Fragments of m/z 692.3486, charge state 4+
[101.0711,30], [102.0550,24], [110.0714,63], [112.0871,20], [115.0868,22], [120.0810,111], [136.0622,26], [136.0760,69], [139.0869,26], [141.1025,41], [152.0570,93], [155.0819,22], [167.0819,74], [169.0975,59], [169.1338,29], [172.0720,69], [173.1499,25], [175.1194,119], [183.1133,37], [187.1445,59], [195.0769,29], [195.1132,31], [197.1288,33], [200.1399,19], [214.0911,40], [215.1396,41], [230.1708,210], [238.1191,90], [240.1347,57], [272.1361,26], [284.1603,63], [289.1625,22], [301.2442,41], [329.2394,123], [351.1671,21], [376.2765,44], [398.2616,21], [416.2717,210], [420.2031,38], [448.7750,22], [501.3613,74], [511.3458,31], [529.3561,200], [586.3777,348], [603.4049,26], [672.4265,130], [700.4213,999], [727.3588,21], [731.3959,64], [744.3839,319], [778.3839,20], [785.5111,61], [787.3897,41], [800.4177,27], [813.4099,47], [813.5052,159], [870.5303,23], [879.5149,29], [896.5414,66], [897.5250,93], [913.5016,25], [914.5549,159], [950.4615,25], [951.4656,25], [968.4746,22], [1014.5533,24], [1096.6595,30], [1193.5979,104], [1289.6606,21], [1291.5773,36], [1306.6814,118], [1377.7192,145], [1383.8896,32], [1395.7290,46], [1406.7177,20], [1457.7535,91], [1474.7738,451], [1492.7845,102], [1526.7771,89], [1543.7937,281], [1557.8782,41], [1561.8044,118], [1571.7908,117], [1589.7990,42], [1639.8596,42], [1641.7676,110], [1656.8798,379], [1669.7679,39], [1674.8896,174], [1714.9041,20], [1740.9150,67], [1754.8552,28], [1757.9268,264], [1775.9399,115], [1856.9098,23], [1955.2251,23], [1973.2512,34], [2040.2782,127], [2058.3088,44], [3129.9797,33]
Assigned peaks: y1+ +R 175.1194, y2+ +N 289.1625, y3+ +M 420.2031, y6+ +PVQ 744.3839, y10+ 1291.5773, b1+ +(+229.16)-V 329.2394, b2+ +S 416.2717, b3+ +I 529.3561, b4+ +G 586.3777, b5+ +N 700.4213, b6+ +I 813.5052, b7+ +T 914.5549, y2-NH3+ 272.1361, y6-NH3+ 727.3588, y7-H3PO4+ 813.4099, y8-H3PO4+ 950.4615, y10-H3PO4+ 1193.5979, y11-H3PO4+ 1306.6814, y12-H3PO4+ 1377.7192, y13-H3PO4+ 1474.7738, y14-H3PO4+ 1641.7676, y15-H3PO4+ 1754.8552, b2-H2O+ 398.2616, b3-H2O+ 511.3458, b7-H2O+ 896.5414, b7-NH3+ 897.5250, b9-H3PO4+ 1096.6595, b15-H3PO4++ 879.5149, a1+ 301.2442, a3+ 501.3613, a5+ 672.4265, a6+ 785.5111, int(PA-CO) 141.1025, int(PA) 169.0975, int(PV-CO) 169.1338, int(GN) 172.0720, int(IT-CO) 187.1445, int(PV) 197.1288, int(IT) 215.1396, imm Q 101.0711, imm H 110.0714, imm R-NH3 112.0871, cleaved tag 230.1708, y8-H3PO4+ iso1 951.4656
Proposed peptide: (+229.16)-VSIGNITLS(+79.97)PAISRHS(+79.97)PVQMNR - 80% / (+229.16)-VSIGNITLS(+79.97)PAIS(+79.97)RHSPVQMNR - 15%
The site of the modification is ambiguous.
Species: Homo sapiens

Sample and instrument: The specimen is from Homo sapiens. Recorded for this sample: strain: iPSC line with NKX2-1 GFP and SFTPC tdTomato reporters; material: iPSC-derived alveolar epithelial type 2 cells; genotype: doxycycline-inducible KRAS G12D in AAVS1; extract: phosphopeptide enrichment; tmt mix: doxycycline vs vehicle. Digestion enzyme: trypsin. The mass spectrometer used for acquisition was Q Exactive HF-X. Note that fragments of known charge are reported as if singly charged.